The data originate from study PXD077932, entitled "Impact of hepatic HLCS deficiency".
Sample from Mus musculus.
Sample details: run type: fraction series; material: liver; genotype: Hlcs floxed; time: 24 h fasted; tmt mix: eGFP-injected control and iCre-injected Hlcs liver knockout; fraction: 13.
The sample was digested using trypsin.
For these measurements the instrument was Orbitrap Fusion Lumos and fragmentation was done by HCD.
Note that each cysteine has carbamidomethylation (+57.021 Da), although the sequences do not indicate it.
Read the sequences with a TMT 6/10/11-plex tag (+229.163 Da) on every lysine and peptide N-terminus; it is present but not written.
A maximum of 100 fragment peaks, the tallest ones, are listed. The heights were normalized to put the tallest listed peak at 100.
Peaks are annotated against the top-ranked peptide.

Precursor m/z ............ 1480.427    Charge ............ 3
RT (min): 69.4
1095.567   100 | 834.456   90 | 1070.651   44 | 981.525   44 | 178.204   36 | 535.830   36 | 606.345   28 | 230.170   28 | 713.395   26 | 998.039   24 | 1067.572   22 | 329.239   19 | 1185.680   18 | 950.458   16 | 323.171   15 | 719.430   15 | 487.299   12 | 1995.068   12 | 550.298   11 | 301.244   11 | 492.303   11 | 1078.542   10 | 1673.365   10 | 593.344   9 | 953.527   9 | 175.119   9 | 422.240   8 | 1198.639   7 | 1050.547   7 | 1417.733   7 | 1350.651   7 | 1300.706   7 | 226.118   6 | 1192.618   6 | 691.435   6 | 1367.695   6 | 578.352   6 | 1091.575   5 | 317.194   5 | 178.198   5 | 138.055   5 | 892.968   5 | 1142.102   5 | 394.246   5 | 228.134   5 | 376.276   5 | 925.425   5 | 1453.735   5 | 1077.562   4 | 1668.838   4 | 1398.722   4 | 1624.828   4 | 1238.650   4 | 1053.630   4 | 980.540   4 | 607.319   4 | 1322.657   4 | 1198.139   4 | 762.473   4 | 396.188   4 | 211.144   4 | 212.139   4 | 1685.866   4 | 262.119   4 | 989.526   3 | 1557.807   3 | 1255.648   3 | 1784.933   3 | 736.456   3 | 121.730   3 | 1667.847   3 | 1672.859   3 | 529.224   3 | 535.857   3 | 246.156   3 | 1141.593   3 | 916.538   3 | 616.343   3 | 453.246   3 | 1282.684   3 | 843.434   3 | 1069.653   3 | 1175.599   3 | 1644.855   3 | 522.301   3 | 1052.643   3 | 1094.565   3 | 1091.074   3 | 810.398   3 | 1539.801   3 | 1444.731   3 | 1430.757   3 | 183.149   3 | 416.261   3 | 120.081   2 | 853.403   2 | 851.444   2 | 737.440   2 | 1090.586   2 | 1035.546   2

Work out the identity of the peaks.
175.119 (y1 +R) | 246.156 (y2 +A) | 317.194 (y3 +A) | 416.261 (y4 +V) | 487.299 (y5 +A) | 616.343 (y6 +E) | 713.395 (y7 +P) | 1070.651 (y8 +K) | 535.830 (y8^2) | 1185.680 (y9 +D) | 593.344 (y9^2) | 1300.706 (y10 +D) | 1557.807 (y12 +QE) | 1685.866 (y13 +Q) | 843.434 (y13^2) | 1784.933 (y14 +V) | 892.968 (y14^2) | 1995.068 (y16 +PL) | 998.039 (y16^2) | 1091.074 (y18^2 +GE) | 1141.593 (y19^2 +T) | 1198.139 (y20^2 +I) | 1255.648 (y21^2 +D) | 1672.859 (y29^2) | 329.239 (b1 +V) | 492.303 (b2 +Y) | 606.345 (b3 +N) | 719.430 (b4 +L) | 834.456 (b5 +D) | 981.525 (b6 +F) | 1095.567 (b7 +N) | 1192.618 (b8 +P) | 1417.733 (b10 +PQ) | 1644.855 (b12 +VQ) | 1052.643 (y8-H2O) | 1053.630 (y8-NH3) | 1282.684 (y10-H2O) | 1539.801 (y12-H2O) | 1667.847 (y13-H2O) | 1668.838 (y13-NH3) | 989.526 (y16-NH3^2) | 1453.735 (y25-NH3^2) | 1077.562 (b7-H2O) | 1078.542 (b7-NH3) | 1175.599 (b8-NH3) | 301.244 (a1) | 578.352 (a3) | 691.435 (a4) | 953.527 (a6) | 1067.572 (a7) | 183.149 (internal PL-CO) | 211.144 (internal PL) | 226.118 (internal PQ) | 228.134 (internal NL) | 262.119 (internal FN) | 323.171 (internal PPQ) | 422.240 (internal PPQV) | 453.246 (internal PQVQ) | 550.298 (internal PPQVQ) | 607.319 (internal PPQVQG) | 120.081 (immonium F) | 230.170 (tag ion) | 1091.575 (y18^2 M+1) | 1142.102 (y19^2 M+1) | 1198.639 (y20^2 M+1) | 1673.365 (y29^2 M+1)

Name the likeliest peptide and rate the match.
VYNLDFNPPQVQGIDDITGEPLVQQEDDKPEAVAAR
How sure: confident, 99%
Next best: none

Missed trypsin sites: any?
Zero.